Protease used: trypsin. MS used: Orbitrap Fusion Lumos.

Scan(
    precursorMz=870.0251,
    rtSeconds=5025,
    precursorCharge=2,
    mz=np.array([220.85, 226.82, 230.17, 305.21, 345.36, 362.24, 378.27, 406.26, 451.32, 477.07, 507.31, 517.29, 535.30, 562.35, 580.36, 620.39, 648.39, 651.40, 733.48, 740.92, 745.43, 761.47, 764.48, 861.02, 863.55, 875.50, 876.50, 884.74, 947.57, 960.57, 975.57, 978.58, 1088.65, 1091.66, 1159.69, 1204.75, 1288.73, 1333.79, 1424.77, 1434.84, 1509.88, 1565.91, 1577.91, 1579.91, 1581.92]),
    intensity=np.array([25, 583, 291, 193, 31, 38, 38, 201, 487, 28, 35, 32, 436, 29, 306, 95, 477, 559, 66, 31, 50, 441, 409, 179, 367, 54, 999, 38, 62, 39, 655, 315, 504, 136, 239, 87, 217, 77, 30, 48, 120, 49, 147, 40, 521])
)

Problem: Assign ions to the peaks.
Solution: 451.32 [y(1)] | 580.36 [y(2)] | 651.40 [y(3)] | 764.48 [y(4)] | 863.55 [y(5)] | 978.58 [y(6)] | 1091.66 [y(7)] | 1204.75 [y(8)] | 1333.79 [y(9)] | 406.26 [b(1)] | 535.30 [b(2)] | 648.39 [b(3)] | 761.47 [b(4)] | 876.50 [b(5)] | 975.57 [b(6)] | 1088.65 [b(7)] | 1159.69 [b(8)] | 1288.73 [b(9)] | 562.35 [y(2)-H2O] | 960.57 [y(6)-H2O] | 517.29 [b(2)-H2O] | 378.27 [a(1)] | 507.31 [a(2)] | 620.39 [a(3)] | 733.48 [a(4)] | 947.57 [a(6)] | 861.02 [precursor-H2O++] | 305.21 [cleaved tag]

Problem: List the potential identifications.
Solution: {"[+304.2071]-TQ[+0.9840]LIDVIAEK[+304.2071]": "99%"}

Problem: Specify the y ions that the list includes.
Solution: y1, y2, y3, y4, y5, y6, y7, y8 and y9.

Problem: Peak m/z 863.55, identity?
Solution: m/z 863.55 is labelled y(5), which refers to the last 5 residues (VIAEK), charge 1+.

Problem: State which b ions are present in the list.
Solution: b1, b2, b3, b4, b5, b6, b7, b8 and b9.

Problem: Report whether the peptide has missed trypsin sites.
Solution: Missed sites: 0.